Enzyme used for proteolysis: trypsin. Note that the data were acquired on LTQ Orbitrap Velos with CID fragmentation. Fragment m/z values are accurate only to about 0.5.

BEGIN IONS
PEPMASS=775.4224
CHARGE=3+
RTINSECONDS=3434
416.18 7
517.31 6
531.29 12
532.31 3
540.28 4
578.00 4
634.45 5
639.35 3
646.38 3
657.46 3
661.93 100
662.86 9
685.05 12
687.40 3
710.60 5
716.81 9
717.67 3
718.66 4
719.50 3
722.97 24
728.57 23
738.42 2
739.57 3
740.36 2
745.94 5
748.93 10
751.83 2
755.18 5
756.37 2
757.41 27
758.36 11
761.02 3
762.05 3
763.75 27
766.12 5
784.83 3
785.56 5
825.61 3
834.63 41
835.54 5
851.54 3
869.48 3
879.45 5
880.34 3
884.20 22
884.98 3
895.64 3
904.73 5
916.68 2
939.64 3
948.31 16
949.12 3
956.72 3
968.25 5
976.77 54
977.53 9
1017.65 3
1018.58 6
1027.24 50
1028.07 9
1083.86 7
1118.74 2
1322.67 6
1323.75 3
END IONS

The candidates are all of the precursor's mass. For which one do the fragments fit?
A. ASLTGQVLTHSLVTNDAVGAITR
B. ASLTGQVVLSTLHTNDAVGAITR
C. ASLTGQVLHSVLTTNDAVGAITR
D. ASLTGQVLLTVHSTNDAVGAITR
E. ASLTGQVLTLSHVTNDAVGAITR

It is B, ASLTGQVVLSTLHTNDAVGAITR.

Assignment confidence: 99%
Peak identities: 517.31 [y5]; 540.28 [b6-H2O]; 578.00 [y11²⁺]; 634.45 [y12²⁺]; 639.35 [b7-H2O]; 657.46 [b7]; 685.05 [y13²⁺]; 687.40 [y7]; 722.97 [y21³⁺]; 728.57 [y14²⁺]; 738.42 [b8-H2O]; 762.05 [b15²⁺]; 834.63 [y16²⁺]; 851.54 [b9-H2O]; 869.48 [b9]; 884.20 [y17²⁺]; 916.68 [y9]; 948.31 [y18²⁺]; 956.72 [b10]; 976.77 [y19²⁺]; 1017.65 [y10]; 1027.24 [y20²⁺]